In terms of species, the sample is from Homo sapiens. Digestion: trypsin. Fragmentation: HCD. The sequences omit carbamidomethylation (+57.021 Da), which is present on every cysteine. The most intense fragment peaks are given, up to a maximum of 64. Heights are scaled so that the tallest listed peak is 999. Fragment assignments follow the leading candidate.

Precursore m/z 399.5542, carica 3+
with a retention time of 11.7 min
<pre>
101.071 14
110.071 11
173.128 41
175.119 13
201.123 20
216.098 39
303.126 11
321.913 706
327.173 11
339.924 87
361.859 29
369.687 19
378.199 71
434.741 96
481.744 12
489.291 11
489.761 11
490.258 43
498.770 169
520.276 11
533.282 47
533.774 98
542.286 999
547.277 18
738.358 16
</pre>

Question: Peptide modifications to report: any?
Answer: Nope.

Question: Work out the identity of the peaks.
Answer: [(101.071, "imm(Q)"), (110.071, "imm(H)"), (173.128, "a2+"), (175.119, "y1+"), (201.123, "b2+"), (216.098, "int. SQ"), (361.859, "y9+++"), (369.687, "y6-NH3++"), (378.199, "y6++"), (434.741, "y7++"), (489.291, "y4+"), (489.761, "y8-H2O++"), (490.258, "y8-NH3++"), (498.770, "y8++"), (533.282, "y9-H2O++"), (533.774, "y9-NH3++"), (542.286, "y9++"), (738.358, "y6-NH3+")]

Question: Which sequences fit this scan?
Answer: ISQIHERTGR [99%]